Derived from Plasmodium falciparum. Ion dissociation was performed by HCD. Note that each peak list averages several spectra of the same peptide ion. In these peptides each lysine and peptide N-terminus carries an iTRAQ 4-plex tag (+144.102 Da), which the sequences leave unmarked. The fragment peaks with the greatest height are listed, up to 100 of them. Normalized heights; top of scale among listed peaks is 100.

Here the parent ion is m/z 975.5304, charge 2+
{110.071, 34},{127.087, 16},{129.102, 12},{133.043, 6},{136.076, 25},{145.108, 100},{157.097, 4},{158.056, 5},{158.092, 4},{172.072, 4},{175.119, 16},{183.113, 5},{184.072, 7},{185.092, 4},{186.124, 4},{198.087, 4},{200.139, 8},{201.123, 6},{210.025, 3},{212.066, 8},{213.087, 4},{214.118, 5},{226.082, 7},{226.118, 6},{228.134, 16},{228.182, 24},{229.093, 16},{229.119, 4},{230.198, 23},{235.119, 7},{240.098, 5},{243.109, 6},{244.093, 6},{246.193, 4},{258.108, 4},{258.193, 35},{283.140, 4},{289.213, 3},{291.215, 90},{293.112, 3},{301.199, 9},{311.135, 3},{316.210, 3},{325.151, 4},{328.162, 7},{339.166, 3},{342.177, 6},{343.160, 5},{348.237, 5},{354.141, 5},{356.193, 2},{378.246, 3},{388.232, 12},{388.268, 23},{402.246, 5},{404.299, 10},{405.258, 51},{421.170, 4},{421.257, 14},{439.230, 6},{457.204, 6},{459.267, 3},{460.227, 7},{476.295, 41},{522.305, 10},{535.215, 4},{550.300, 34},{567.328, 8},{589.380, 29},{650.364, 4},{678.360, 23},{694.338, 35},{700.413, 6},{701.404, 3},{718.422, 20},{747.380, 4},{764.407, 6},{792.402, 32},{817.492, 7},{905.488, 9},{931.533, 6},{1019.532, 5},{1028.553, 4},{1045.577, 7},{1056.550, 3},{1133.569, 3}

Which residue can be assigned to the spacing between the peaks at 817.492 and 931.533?
The step is 114.041; asparagine (N) has residue mass 114.043 and matches it.

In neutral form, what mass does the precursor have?
With 1.00728 as the proton mass, (m/z − 1.00728) × 2 = 1949.046 Da.

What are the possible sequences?
IYEQNINNVELANK
Conf.: near certain, 99%
Lower-ranked matches: none

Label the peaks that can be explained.
  136.076 Y immonium
  145.108 cleaved tag
  186.124 int NV-CO
  200.139 int NI-CO
  201.123 int VE-CO
  214.118 int NV
  228.134 int NI
  229.093 int NN
  229.119 int VE
  230.198 a1
  240.098 int EQ-H2O
  243.109 int QN
  258.108 int EQ
  258.193 b1
  291.215 y1
  293.112 int YE
  325.151 int NVE-H2O
  328.162 int NNV
  342.177 int NIN
  343.160 int NVE
  356.193 int QNI
  388.232 y2-NH3
  405.258 y2
  421.170 int YEQ
  421.257 b2
  457.204 int NNVE
  459.267 y3-NH3
  476.295 y3
  522.305 a3
  535.215 int YEQN
  550.300 b3
  589.380 y4
  650.364 a4
  678.360 b4
  700.413 y5-H2O
  701.404 y5-H2O 13C
  718.422 y5
  764.407 a5
  792.402 b5
  817.492 y6
  905.488 b6
  931.533 y7
  1019.532 b7
  1028.553 y8-NH3
  1045.577 y8
  1133.569 b8

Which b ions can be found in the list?
b1, b2, b3, b4, b5, b6, b7 and b8.

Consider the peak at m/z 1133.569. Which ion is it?
It is b8 at m/z 1133.569: the first 8 residues (IYEQNINN), charge 1+.

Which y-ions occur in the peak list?
y1, y2, y3, y4, y5, y6, y7 and y8.